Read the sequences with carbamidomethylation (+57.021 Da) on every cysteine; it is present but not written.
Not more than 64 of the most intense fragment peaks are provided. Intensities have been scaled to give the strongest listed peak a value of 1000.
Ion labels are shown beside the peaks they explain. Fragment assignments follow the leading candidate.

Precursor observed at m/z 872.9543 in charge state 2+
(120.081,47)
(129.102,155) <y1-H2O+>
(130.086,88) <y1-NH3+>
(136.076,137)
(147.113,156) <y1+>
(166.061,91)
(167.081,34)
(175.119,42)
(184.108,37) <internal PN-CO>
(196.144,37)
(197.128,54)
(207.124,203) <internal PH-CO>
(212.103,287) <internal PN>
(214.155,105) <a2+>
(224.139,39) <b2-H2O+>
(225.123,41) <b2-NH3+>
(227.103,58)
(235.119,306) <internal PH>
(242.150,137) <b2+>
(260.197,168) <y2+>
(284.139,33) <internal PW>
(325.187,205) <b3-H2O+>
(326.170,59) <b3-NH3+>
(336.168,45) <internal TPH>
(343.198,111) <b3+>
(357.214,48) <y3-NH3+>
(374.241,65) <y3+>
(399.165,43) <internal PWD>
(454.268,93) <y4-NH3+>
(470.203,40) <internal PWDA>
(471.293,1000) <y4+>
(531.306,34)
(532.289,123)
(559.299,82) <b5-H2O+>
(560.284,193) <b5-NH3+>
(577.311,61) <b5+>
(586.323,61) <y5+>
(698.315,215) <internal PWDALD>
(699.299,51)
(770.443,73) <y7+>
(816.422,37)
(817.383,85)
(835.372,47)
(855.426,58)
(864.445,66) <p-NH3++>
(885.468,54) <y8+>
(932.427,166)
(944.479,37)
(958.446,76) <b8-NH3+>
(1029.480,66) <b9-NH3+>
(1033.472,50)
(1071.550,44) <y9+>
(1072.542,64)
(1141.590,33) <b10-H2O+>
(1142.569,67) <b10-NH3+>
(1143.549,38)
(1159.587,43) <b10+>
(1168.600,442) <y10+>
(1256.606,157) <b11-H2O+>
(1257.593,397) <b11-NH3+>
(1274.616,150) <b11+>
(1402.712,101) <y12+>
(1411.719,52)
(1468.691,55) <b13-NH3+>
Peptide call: QLTPHPWDALDPNLK
Estimated probability: 99%
Mods: none
Intensity explained: 81%
Measured neutral mass: 1743.894 Da

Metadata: Digest: trypsin. MS/MS on Q Exactive HF, fragmentation by HCD.